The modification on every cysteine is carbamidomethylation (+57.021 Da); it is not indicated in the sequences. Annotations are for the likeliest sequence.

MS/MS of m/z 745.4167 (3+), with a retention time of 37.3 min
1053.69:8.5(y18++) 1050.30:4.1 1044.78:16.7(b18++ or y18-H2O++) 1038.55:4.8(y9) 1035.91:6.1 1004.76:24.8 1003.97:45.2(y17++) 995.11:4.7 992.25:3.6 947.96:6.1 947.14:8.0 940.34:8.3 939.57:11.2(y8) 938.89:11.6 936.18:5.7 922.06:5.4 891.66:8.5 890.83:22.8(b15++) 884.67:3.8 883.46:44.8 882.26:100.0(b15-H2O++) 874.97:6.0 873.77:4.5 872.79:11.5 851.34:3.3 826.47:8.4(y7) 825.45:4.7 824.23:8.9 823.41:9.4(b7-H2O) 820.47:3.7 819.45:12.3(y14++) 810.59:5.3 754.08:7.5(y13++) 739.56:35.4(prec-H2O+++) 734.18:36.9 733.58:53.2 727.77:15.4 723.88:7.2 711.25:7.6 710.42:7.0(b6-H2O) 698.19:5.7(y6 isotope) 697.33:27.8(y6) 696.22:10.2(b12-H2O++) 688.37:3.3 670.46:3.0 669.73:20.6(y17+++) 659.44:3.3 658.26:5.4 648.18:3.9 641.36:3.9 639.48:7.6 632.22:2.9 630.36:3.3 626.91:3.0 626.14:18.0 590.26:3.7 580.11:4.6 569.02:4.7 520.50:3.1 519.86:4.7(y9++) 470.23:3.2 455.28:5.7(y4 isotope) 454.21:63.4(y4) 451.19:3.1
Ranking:
1) QVLQQMILNKVLEKDYGSK (99%)
Molecular formula: C99H168N26O30S; Theoretical neutral mass: 2233.2140 Da; Mass error: +6.4 ppm; Backbone bonds with an ion: 9 of 18; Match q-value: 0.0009; Protein: Foldase protein PrsA 1 (prsA1, Q88X05); Organism: Lactiplantibacillus plantarum; Residues the ladder does not order: L3-Q5, I7-K10, K14-D15, Y16-K19

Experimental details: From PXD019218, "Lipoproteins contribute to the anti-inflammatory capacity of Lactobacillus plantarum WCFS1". Origin (species): Lactiplantibacillus plantarum WCFS1. Recorded for this sample: strain: WCFS1; material: culture supernatant proteins; medium: chemically defined medium; extract: TCA precipitation, SDS-PAGE gel slices; genotype: lgt deletion mutant; fraction: gel slice 5. For digestion, trypsin was used. Peptides were fragmented with CID and the spectra were recorded on LTQ Orbitrap. MS2 resolution: low (0.5 m/z tolerance).